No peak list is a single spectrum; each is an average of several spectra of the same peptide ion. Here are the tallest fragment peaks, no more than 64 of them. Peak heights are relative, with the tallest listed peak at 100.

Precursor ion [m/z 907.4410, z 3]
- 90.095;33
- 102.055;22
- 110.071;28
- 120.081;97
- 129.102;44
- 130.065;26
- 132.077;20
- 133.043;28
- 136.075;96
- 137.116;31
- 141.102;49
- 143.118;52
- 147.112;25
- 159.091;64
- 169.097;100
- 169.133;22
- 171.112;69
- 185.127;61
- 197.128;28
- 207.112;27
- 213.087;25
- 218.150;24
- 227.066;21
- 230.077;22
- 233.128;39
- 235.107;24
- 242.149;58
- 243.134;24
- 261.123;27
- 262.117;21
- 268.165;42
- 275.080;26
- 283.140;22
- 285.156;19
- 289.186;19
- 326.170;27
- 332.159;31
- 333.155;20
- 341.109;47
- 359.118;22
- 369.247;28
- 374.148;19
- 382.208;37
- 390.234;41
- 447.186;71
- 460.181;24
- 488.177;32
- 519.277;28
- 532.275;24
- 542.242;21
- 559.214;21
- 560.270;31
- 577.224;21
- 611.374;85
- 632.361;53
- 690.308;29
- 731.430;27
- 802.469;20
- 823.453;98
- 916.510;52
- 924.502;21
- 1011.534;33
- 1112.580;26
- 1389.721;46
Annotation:
a1 102.055
imm(F) 120.081
y1-H2O 129.102
imm(C(cam)) 133.043
y1 147.112
y2 218.150
b2-H2O 227.066
int(PAV) 268.165
int(NAV) 285.156
y3 289.186
int(NFA) 333.155
b3-H2O 341.109
b3 359.118
y4 390.234
b4-H2O 488.177
y5 519.277
b5-H2O 559.214
b5 577.224
y6 632.361
b6 690.308
y7 731.430
y8 802.469
y9 916.510
y14 1389.721
Match: EN(+0.98)NFALPAVN(+0.98)C(+57.02)VGTDSINAVLETAAK [about even, 60%]; else ENN(+0.98)FALPAVN(+0.98)C(+57.02)VGTDSINAVLETAAK [about even, 40%]
The fragments leave the site open.
Protein match: Fructose-bisphosphate aldolase class 2 (fbaA, P0AB71)
Residues: 27-52
Taxon: Escherichia coli

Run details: Origin (species): Escherichia coli. Ion dissociation was performed by HCD.